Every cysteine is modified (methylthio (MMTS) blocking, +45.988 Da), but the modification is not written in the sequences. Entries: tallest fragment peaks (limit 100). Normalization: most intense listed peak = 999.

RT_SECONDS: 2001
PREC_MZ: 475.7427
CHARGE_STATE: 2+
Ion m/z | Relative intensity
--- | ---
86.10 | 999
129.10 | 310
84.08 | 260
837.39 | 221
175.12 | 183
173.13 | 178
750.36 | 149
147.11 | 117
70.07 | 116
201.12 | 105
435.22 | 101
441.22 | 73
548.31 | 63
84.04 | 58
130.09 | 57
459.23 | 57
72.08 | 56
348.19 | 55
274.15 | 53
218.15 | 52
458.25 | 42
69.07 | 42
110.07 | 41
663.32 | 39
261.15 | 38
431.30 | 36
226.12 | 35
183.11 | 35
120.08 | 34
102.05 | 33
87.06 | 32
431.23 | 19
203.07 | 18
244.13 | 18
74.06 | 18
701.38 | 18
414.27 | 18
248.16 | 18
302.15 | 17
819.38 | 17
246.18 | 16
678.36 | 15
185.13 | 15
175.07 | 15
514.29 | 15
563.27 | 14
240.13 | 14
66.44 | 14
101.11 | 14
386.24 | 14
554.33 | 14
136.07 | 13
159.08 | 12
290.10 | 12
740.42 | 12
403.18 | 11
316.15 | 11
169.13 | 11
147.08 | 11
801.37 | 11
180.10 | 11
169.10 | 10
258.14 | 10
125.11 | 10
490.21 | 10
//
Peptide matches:
  ISSDLSSNK (99%)
Modified residues: none
Formula: C38H67N11O17
Monoisotopic mass: 949.4716 Da
Matched intensity: 70%
Bonds covered: 8 of 8
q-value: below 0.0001
Neutral mass: 949.471 Da
Order taken from the database: none
Explained peaks: 84.08 is K-NH3 immonium, 86.10 is L/I immonium, 87.06 is N immonium, 101.11 is K immonium, 129.10 is y1-H2O, 130.09 is y1-NH3, 147.08 is SS-CO internal, 147.11 is y1, 173.13 is a2, 175.07 is SS internal, 183.11 is b2-H2O, 201.12 is b2, 203.07 is SD internal, 244.13 is y2-NH3, 261.15 is y2, 290.10 is SSD internal, 316.15 is SDL internal, 348.19 is y3, 403.18 is b4, 435.22 is y4, 548.31 is y5, 663.32 is y6, 750.36 is y7, 819.38 is y8-H2O, 837.39 is y8

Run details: Sampled organism(s): Saccharomyces cerevisiae. Yeast grown in YPD to mid-log phase and lysed by cryogrinding with NEM. Lysate was native or urea-denatured, then pulled down with OtUBD or control resin and eluted with glycine pH 2.5. Proteins were MMTS-alkylated, trypsin-digested and analysed by LC-MS/MS on a Q Exactive. Sample conditions: material: whole cell lysate, affinity pulldown eluate; medium: YPD; time: mid-exponential phase. Digestion was done with trypsin. Instrument for these spectra: Q Exactive.